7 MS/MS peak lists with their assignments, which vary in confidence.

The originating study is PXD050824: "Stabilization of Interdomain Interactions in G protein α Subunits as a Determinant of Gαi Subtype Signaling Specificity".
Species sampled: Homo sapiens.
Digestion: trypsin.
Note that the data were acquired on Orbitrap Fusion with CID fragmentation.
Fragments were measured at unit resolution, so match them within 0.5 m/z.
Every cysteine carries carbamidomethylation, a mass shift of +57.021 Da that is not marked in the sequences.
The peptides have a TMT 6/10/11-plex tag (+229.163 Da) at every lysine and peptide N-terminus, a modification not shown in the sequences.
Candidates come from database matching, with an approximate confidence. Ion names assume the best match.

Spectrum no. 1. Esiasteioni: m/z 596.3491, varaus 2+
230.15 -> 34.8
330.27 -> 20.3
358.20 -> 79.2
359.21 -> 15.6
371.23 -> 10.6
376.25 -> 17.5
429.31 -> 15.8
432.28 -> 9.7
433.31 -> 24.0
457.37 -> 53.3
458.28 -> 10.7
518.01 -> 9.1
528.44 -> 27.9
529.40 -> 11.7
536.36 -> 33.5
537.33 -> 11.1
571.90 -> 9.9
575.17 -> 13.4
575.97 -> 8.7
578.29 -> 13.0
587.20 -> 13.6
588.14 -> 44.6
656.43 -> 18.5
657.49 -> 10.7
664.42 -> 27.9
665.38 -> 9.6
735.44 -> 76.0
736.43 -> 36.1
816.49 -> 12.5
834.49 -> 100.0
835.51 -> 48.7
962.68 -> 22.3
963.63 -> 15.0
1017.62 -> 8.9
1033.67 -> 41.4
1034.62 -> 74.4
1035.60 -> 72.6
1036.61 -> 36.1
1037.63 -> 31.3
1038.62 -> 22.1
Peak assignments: no assignments
Suggested sequence: none found

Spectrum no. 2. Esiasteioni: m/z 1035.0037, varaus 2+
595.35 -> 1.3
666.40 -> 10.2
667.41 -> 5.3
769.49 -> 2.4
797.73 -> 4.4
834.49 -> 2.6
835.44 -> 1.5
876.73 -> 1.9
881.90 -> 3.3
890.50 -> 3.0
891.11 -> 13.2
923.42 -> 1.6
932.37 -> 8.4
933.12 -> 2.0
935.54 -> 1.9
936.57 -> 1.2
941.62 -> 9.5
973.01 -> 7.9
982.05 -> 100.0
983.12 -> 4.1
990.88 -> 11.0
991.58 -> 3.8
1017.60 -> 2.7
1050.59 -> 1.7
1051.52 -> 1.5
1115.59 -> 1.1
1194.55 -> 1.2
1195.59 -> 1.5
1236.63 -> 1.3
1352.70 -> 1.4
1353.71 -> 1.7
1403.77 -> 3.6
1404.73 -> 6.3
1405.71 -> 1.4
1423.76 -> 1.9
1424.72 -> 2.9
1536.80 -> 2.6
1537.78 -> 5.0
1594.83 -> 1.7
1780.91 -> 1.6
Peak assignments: no assignments
Suggested sequence: unassigned

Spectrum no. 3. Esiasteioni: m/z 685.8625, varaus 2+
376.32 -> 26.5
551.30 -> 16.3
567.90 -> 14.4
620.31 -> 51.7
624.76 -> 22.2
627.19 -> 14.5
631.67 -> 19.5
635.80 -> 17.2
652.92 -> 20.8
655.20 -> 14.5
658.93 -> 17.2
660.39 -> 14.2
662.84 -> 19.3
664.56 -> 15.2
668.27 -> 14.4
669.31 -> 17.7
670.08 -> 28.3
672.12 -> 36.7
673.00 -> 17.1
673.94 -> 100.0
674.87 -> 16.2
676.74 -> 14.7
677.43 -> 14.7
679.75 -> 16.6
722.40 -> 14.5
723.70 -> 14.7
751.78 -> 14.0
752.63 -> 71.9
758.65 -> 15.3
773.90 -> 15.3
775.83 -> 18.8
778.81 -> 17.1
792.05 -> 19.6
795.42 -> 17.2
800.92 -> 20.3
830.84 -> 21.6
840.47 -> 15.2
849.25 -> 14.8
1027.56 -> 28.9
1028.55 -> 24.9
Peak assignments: no assignments
Suggested sequence: no confident match

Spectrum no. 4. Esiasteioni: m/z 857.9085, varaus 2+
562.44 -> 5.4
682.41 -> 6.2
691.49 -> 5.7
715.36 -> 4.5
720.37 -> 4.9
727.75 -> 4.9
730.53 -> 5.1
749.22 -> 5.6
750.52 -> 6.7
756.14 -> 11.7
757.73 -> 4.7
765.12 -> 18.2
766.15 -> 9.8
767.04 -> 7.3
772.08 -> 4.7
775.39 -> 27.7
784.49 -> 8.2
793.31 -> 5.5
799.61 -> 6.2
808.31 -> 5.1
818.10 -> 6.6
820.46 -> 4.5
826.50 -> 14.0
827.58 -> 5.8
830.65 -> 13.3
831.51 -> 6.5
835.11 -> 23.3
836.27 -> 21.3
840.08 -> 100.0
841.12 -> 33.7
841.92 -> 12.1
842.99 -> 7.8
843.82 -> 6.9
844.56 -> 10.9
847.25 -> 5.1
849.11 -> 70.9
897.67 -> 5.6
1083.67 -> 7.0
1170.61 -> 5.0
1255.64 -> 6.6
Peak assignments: no assignments
Suggested sequence: no peptide assigned

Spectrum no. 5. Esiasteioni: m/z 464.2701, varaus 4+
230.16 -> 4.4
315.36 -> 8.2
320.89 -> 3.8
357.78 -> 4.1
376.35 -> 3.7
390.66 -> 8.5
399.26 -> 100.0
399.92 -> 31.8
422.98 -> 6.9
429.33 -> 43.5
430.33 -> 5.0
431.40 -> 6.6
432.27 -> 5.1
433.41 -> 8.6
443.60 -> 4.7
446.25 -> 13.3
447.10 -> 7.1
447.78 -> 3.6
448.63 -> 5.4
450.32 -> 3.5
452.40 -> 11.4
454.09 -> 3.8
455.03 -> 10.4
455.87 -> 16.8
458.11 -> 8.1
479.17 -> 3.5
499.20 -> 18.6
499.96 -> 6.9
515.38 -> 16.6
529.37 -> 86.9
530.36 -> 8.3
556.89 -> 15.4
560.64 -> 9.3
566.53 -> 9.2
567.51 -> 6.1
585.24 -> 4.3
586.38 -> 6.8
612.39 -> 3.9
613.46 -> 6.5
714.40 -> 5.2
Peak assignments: 399.26 = y5++, 499.20 = y7++ +AE, 556.89 = y8++ +D, 613.46 = y9++ +I, 452.40 = y10+++ +E, 315.36 = b3++ +RNE, 429.33 = b5++ +ID, 529.37 = b7++ +AE, 515.38 = y2-NH3, 586.38 = y3-NH3, 455.03 = y6-H2O++, 612.39 = b3-NH3, 455.87 = b6-H2O++
Suggested sequence: RNEIDAEPPAKR (probable)
PTMs: only the fixed ones
Elemental formula: C74[13C]8H138N22[15N]2O24

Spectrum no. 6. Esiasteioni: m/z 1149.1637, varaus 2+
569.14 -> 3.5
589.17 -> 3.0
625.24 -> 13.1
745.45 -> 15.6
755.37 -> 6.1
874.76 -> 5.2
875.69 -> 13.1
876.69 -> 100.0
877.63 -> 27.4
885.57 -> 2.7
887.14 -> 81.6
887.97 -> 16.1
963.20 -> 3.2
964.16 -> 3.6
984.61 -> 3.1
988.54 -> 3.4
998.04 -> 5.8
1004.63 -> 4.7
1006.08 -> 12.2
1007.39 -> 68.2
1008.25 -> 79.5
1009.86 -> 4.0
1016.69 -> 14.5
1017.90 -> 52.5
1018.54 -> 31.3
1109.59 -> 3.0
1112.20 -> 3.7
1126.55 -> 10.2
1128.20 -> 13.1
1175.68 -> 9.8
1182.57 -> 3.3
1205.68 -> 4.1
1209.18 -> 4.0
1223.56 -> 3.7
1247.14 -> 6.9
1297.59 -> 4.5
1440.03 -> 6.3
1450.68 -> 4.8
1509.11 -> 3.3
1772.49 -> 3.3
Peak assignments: no assignments
Suggested sequence: unidentified

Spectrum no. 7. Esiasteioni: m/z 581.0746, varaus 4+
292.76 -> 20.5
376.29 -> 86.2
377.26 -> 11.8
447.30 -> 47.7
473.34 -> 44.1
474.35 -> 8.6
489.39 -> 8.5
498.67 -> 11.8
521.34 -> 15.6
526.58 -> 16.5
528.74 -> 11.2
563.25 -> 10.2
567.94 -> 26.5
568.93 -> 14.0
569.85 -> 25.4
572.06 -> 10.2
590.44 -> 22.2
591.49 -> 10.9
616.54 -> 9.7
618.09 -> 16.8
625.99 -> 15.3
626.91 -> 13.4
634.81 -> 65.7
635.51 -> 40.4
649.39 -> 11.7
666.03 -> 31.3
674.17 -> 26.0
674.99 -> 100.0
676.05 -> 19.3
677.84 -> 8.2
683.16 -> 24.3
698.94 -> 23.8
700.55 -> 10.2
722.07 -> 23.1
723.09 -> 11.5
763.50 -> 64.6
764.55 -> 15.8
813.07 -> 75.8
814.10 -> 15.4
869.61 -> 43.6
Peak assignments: 376.29 = y1 +K, 447.30 = y2 +A, 292.76 = y3++ +H, 722.07 = y10++, 634.81 = b6++, 698.94 = b7++ +E, 763.50 = b8++ +E, 813.07 = b9++ +V, 869.61 = b10++ +L, 377.26 = y1 isotope
Suggested sequence: KYEEVCEEVLHAK (probable)
PTMs: only the fixed ones
Elemental formula: C95[13C]12H172N21[15N]3O30S